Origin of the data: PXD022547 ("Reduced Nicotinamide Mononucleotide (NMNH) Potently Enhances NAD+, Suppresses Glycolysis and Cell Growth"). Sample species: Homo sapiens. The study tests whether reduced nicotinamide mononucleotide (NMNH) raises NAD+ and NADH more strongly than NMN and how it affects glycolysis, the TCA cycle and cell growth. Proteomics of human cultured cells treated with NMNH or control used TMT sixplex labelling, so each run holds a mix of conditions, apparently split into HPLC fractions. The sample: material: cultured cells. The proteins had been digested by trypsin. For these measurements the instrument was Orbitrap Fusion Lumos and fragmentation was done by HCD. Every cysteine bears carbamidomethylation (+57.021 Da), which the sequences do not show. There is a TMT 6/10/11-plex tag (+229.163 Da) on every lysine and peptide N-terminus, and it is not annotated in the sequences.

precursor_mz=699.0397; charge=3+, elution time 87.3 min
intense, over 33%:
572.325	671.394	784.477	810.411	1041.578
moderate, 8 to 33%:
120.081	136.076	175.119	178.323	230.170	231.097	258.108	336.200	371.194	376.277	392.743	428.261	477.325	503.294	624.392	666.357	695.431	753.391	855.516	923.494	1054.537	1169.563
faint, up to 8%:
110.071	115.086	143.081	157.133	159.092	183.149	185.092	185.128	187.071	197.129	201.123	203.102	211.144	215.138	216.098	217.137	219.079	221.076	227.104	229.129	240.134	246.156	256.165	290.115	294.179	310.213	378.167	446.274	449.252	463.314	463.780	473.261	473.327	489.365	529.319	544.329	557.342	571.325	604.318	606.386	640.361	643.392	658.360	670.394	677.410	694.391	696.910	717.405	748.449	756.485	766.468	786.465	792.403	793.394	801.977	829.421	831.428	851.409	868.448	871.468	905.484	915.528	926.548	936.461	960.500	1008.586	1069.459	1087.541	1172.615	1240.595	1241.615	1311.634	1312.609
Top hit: EGGVVIAADMLGSYGSLAR
Reliability: near certain
Lower-ranked matches: n/a
Modified residues: only the fixed ones; Formula: C88[13C]4H152N23[15N]O29S; Calculated monoisotopic mass: 2094.0982 Da; Matched intensity: 66%; Backbone bonds with an ion: 15 of 18; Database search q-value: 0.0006; Source protein: Proteasome subunit beta type-4 (PSMB4, P28070); Location: 62-80; Precursor neutral mass: 2094.097 Da; Order taken from the database: E1-G3, S16-L17
Annotated peaks: 175.119: y1; 246.156: y2; 446.274: y4; 503.294: y5; 666.357: y6; 753.391: y7; 810.411: y8; 923.494: y9; 1054.537: y10; 1169.563: y11; 1240.595: y12; 1311.634: y13; 473.261: b3; 572.325: b4; 671.394: b5; 784.477: b6; 855.516: b7; 926.548: b8; 1041.578: b9; 1172.615: b10; 229.129: y2-NH3; 428.261: y4-H2O; 792.403: y8-H2O; 905.484: y9-H2O; 766.468: b6-H2O; 544.329: a4; 756.485: a6; 115.086: int AA-CO; 143.081: int AA; 157.133: int IA-CO; 185.128: int IA; 187.071: int AD; 201.123: int SL; 256.165: int GVV; 258.108: int AAD; 371.194: int IAAD; 136.076: imm Y; 230.170: intact tag